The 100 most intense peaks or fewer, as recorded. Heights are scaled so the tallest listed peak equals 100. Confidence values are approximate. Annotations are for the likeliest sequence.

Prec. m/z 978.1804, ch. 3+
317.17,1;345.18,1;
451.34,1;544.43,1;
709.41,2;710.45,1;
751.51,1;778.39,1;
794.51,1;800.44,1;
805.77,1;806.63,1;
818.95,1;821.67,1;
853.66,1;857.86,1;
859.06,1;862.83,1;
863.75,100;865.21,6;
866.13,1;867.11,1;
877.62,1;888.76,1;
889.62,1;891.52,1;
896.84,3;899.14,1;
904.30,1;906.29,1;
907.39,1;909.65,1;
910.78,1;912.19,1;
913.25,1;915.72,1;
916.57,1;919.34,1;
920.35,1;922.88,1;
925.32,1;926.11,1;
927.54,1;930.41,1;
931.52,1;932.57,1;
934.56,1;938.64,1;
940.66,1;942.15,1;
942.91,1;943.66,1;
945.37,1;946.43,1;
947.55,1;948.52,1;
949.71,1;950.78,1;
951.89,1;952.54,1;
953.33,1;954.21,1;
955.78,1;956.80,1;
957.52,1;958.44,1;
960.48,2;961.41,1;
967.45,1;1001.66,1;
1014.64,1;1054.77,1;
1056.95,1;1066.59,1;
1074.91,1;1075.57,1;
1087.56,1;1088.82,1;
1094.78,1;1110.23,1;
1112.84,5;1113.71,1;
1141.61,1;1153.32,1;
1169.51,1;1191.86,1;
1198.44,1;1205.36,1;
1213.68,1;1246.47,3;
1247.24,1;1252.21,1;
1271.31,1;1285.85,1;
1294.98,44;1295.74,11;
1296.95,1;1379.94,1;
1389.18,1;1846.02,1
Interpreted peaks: 1112.84: y16^2 | 1246.47: y19^2 | 1294.98: y20^2 | 863.75: y20^3 | 896.84: y21^3
Proposed sequence: SSAVPPGLPVYLDLC[+57.0215]YIPNHSNSK[+304.2071]
Confidence: 0.60
Lower-ranked matches: none close
Neutral mass: 2931.519 Da

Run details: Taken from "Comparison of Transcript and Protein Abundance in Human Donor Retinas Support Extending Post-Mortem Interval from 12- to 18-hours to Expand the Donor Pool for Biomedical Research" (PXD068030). Sample species: Homo sapiens. The sample: material: retina (macular punch inferior to fovea); mixed in multiplex: post-mortem interval 12 h and 18 h, 7 donors; fraction: high pH fraction 29% acetonitrile. For digestion, trypsin was used. MS/MS on Orbitrap Eclipse, fragmentation by CID. Fragment masses are of low resolution, good to about 0.5 m/z.